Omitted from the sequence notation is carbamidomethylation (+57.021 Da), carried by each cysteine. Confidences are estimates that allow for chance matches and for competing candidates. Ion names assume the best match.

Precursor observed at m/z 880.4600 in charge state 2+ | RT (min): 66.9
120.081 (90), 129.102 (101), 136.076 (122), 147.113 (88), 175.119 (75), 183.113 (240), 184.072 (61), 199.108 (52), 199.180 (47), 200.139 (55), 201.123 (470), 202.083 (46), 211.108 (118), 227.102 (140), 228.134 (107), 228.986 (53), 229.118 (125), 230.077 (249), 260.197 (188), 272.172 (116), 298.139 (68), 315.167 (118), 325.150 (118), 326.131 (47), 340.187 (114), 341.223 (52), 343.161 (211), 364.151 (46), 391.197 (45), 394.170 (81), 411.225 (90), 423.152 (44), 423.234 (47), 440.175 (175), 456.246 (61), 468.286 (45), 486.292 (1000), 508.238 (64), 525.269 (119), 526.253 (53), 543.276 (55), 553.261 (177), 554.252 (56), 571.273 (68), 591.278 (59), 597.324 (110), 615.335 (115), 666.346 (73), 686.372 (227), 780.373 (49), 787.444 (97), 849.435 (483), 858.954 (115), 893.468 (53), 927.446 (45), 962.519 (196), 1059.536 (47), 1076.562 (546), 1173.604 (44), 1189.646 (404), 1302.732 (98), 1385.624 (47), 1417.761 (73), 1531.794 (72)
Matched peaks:
| m/z | ion |
|---|---|
| 486.292 | y4 |
| 1076.562 | y9 |
| 849.435 | y7 |
| 201.123 | a2 |
| 1189.646 | y10 |
| 230.077 | int NN(+0.98) |
| 686.372 | y6 |
| 343.161 | b3 |
| 962.519 | y8 |
| 260.197 | y2 |
| 553.261 | b5-H2O |
| 440.175 | b4-H2O |
| 227.102 | int EP |
| 229.118 | b2 |
| 136.076 | imm Y |
| 315.167 | a3 |
| 325.150 | b3-H2O |
| 211.108 | b2-H2O |
| 615.335 | y5 |
| 340.187 | int PEL |
| 597.324 | y5-H2O |
| 228.134 | int IN |
| 129.102 | y1-H2O |
| 1302.732 | y11 |
| 147.113 | y1 |
| 666.346 | b6-H2O |
| 1417.761 | y12 |
| 1531.794 | y13 |
| 571.273 | b5 |
| 298.139 | int AEP |
| 456.246 | int NN(+0.98)LI |
| 543.276 | a5 |
| 200.139 | int IN-CO |
| 893.468 | b8-H2O |
| 199.108 | int EP-CO |
| 1059.536 | y9-NH3 |
| 326.131 | b3-NH3 |
| 202.083 | int NN(+0.98)-CO |
| 364.151 | int YAE |
| 468.286 | y4-H2O |
| 391.197 | int NIY |
Match: EVNN(+0.98)LINIYAEPELK
Est. probability: 99%
Molecular formula: C79H126N18O27; Calculated monoisotopic mass: 1758.9040 Da; Mass error: +0.8 ppm; Share of listed intensity explained: 79%; Cleavages seen: 12 of 14; Observed mass: 1758.905 Da; Order not fixed by the main ion series: E1-V2, P12-E13

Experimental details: Sample conditions: organism: Metallosphaera javensis; material: whole cells; treatment: none (host monoculture). Enzyme used for proteolysis: trypsin. MS/MS on Orbitrap Exploris 480, fragmentation by HCD.